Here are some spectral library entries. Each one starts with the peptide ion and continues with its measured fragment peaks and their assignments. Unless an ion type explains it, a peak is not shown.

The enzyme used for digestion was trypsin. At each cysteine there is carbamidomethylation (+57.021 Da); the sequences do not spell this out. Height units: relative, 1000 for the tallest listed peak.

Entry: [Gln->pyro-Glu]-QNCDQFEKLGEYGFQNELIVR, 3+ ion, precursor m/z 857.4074
120.080:553 imm F
136.076:638 imm Y
175.119:213 y_1
226.082:192 b_2
274.189:426 y_2
276.063:468 internal CD
386.109:702 b_3
387.267:277 y_3
500.350:468 y_4
629.200:468 b_5
666.777:426 b_11^2
743.444:1000 y_6
776.279:383 b_6
853.488:383 y_7-H2O
871.506:447 y_7
897.976:468 y_15^2
905.318:468 b_7
971.516:383 y_16^2
1018.560:638 y_8
1033.421:596 b_8
1035.519:340 y_17^2
1075.589:511 y_9
1332.539:511 b_11
Probability correct: 0.99